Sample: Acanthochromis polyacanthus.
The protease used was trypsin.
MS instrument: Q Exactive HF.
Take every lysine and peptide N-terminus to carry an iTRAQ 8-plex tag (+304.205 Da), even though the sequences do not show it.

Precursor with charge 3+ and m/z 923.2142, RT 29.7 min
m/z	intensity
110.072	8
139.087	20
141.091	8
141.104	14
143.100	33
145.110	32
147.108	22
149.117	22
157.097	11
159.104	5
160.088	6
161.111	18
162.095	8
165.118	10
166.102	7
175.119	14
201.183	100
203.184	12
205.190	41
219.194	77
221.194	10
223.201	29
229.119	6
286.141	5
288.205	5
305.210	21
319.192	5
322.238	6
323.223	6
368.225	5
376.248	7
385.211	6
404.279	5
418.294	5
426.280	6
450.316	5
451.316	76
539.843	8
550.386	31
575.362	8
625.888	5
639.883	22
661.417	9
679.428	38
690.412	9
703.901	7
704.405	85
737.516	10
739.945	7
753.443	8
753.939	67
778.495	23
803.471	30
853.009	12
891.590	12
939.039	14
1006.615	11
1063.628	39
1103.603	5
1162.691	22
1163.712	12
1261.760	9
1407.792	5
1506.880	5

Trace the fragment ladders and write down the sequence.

Converting the precursor at m/z 923.2142 (3+) to neutral mass gives 2766.621 Da.

y series read C-terminus first; origin at water plus a proton (19.018):
y1 451.316: +432.298 = K(+304.21)
y2 550.386: +99.070 = V
y3 679.428: +129.042 = E
y4 778.495: +99.067 = V
y5 891.590: +113.095 = L/I
y6 1006.615: +115.025 = D
y7 1063.628: +57.013 = G
y8 1162.691: +99.063 = V
y9 1261.760: +99.069 = V
MH+ - last y ion: 1505.87 = a gap, not read here

Reading from the N-terminal end, the b series starts at a proton (1.007):
b1 737.516: +736.509 = K(+304.21) with the terminal +304.21
b? 1407.792: +670.276 = a gap, not read here
b? 1506.880: +99.088 = V

From these steps alone: K[670.276 Da]VVVGDLVEVK. Mass does not tell L from I, so L stands for either.

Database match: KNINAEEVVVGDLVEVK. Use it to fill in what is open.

NINAEE weighs 670.292, for the gap of 670.276.
Peptide mass: 2766.626 Da (calculated).

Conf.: confident, 99%
Ions assigned: b7(2+) 704.405 | y1 451.316 | b8(2+) 753.939 | y7 1063.628 | y3 679.428 | y2 550.386 | b9(2+) 803.471 | y4 778.495 | y8 1162.691 | b6(2+) 639.883 | cleaved tag 305.210 | b12(2+) 939.039 | b10(2+) 853.009 | y5 891.590 | y6 1006.615 | int VG 157.097 | b1 737.516 | y3-H2O 661.417 | y9 1261.760 | b4(2+) 539.843 | b5(2+) 575.362 | int EV 229.119 | b2(2+) 426.280 | b8 1506.880 | int GDL 286.141 | b7 1407.792